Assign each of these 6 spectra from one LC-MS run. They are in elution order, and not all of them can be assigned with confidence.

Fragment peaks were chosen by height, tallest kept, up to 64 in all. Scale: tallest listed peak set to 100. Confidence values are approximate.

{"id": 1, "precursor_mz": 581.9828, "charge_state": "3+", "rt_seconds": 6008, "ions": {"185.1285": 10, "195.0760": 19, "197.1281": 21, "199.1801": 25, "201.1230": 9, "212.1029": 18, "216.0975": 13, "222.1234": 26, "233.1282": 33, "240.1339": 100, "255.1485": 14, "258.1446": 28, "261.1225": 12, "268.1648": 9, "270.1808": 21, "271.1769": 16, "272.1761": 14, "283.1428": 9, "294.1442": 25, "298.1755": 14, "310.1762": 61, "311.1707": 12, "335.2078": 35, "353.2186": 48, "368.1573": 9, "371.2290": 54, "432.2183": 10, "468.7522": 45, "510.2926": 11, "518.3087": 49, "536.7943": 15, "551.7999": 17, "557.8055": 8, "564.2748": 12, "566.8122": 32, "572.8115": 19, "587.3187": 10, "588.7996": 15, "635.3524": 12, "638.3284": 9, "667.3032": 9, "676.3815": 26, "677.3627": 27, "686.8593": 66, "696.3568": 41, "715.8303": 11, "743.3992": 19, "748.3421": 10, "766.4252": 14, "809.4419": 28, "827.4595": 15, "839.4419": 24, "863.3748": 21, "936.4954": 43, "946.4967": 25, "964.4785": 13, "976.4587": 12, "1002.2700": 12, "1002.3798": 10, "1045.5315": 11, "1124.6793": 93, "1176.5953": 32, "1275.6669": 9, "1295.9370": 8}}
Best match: EKLPVTEHIADTVYK picked at isotope +1
Reliability: 0.99
Also possible: none
Organism: Chlorobaculum tepidum
Assigned peaks: 240.1339 b2-H2O, 258.1446 b2, 298.1755 internal PVT, 310.1762 y2, 353.2186 b3-H2O, 368.1573 internal TEH, 371.2290 b3, 510.2926 y4, 564.2748 internal PVTEH, 588.7996 y10 2+, 638.3284 y11 2+, 677.3627 internal PVTEHI, 686.8593 y12 2+, 696.3568 y6, 743.3992 y13 2+, 809.4419 y7, 946.4967 y8, 1176.5953 y10, 1275.6669 y11

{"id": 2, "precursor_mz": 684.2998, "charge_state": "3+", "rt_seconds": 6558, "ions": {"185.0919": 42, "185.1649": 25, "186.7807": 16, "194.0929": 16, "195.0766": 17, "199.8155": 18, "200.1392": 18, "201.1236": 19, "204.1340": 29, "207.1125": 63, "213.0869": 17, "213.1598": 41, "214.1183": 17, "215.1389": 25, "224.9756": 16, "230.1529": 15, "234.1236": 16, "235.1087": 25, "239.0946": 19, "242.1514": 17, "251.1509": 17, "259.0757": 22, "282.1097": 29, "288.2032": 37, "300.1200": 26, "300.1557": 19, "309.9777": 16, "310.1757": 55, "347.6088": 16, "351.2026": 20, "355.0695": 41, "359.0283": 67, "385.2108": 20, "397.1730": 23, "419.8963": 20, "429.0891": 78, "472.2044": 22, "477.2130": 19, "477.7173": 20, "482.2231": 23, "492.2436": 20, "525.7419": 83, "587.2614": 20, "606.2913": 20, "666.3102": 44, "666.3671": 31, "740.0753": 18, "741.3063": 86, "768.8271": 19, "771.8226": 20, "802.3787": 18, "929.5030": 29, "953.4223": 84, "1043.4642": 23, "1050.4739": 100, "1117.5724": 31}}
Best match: SFSTGGGMGFAPPSDATGDYK picked at isotope +1
Reliability: 0.90
Also possible: none
Organism: Chlorobaculum tepidum
Assigned peaks: 207.1125 a2, 235.1087 b2, 282.1097 internal PSD-H2O, 300.1200 internal PSD, 310.1757 y2, 397.1730 internal PPSD, 472.2044 internal PSDAT, 477.2130 y9 2+, 477.7173 y9 2+ isotope, 482.2231 y4, 525.7419 y10 2+, 953.4223 y9, 1050.4739 y10

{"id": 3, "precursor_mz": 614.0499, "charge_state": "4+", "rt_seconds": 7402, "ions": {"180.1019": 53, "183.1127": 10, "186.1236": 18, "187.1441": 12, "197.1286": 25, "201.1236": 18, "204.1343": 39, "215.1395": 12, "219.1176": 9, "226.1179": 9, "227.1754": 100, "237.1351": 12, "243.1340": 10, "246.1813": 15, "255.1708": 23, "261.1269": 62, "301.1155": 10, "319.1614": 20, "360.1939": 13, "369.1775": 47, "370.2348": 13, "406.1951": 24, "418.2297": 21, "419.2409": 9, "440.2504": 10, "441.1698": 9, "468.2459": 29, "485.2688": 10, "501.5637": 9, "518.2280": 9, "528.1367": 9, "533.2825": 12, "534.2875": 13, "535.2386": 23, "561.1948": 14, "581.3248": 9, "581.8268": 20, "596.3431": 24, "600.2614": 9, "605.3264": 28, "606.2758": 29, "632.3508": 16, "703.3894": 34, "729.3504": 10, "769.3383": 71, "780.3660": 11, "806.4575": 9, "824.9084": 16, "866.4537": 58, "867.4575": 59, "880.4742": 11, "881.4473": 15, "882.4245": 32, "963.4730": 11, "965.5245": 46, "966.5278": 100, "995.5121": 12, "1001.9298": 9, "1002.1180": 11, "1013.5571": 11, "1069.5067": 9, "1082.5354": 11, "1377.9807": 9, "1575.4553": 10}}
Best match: IGAGDNYLWKDHSLIYAESDGK picked at isotope +1
Reliability: 0.99
Also possible: none
Organism: Chlorobaculum tepidum
Assigned peaks: 186.1236 y2-H2O, 204.1343 y2, 301.1155 internal GAGD, 319.1614 y3, 406.1951 y4, 535.2386 y5, 606.2758 y6, 729.3504 b13 2+, 769.3383 y7, 780.3660 y21 3+, 824.9084 y14 2+, 881.4473 y15 2+, 882.4245 y8, 995.5121 y9, 1082.5354 y10

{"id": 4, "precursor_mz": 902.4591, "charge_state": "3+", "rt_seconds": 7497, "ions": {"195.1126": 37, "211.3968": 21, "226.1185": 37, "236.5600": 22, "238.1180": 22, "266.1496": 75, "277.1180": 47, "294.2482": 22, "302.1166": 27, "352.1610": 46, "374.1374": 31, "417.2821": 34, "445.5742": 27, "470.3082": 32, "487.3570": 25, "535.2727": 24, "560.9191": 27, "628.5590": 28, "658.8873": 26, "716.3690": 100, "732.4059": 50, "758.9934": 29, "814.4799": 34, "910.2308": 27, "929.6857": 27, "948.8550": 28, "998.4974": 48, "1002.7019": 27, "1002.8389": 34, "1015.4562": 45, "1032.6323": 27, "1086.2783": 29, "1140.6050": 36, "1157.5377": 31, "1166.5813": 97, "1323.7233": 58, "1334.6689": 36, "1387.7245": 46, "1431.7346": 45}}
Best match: EFLNKPAATSDVPPAPAGFDFDAAKK picked at isotope +1
Reliability: 0.85
Also possible: another sequence or form (confidence 0.15)
Organism: Chlorobaculum tepidum
Assigned peaks: 226.1185 internal PAG, 266.1496 internal PPA, 277.1180 b2, 417.2821 y4, 535.2727 y10 2+, 716.3690 y14 2+, 998.4974 y9, 1157.5377 b11-NH3, 1166.5813 y11, 1334.6689 y13, 1431.7346 y14

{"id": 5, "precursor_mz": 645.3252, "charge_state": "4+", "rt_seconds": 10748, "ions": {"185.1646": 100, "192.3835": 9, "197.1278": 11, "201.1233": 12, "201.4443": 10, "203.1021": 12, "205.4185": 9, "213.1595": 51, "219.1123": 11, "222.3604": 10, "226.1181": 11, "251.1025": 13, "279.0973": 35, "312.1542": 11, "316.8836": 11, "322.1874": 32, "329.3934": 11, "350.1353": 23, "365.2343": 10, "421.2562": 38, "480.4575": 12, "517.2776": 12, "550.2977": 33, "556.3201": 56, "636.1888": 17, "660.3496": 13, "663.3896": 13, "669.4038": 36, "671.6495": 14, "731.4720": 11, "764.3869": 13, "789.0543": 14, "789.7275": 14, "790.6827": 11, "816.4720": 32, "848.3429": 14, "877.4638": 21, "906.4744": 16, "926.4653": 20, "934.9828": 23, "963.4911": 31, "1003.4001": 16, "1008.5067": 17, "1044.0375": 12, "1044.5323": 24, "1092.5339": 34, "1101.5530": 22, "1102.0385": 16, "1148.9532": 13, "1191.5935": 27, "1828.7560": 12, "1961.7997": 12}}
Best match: IVYDAFDIIANKVEGGDALEVFR and an aluminium ion in place of three protons (+23.958 Da), position not fixed by the fragments
Reliability: 0.90
Also possible: none
Organism: Chlorobaculum tepidum
Assigned peaks: 185.1646 a2, 213.1595 b2, 219.1123 internal AF, 251.1025 internal YD-CO, 279.0973 internal YD, 322.1874 y2, 350.1353 internal YDA, 421.2562 y3, 550.2977 y4, 660.3496 y12 2+, 663.3896 y5, 848.3429 b7, 906.4744 y8, 926.4653 y17-H2O 2+, 963.4911 y9, 1044.5323 y19 2+, 1092.5339 y10, 1102.0385 y20 2+, 1191.5935 y11

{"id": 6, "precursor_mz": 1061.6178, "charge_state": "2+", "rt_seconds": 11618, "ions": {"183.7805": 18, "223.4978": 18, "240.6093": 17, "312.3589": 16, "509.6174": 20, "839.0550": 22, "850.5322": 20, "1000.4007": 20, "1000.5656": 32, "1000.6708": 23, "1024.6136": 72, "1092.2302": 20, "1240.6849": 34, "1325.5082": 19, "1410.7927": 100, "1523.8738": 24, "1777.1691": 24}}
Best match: SVGIGALLGLSEPVGEALAVLR picked at isotope +1
Reliability: 0.60
Also possible: another sequence or form (confidence 0.40)
Assigned peaks: 1024.6136 y10, 1240.6849 y12, 1410.7927 y14, 1523.8738 y15

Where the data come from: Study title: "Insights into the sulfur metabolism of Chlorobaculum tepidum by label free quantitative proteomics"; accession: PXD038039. Origin (species): Chlorobaculum tepidum TLS. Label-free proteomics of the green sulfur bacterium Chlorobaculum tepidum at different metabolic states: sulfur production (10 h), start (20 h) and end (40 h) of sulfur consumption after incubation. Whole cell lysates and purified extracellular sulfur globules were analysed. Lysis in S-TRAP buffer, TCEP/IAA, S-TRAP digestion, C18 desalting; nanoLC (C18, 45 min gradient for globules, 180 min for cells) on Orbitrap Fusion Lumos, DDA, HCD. Sample conditions: material: whole cell lysate; time: 40 hours post incubation. Proteolysis was carried out with trypsin. Peptide fragmentation: HCD.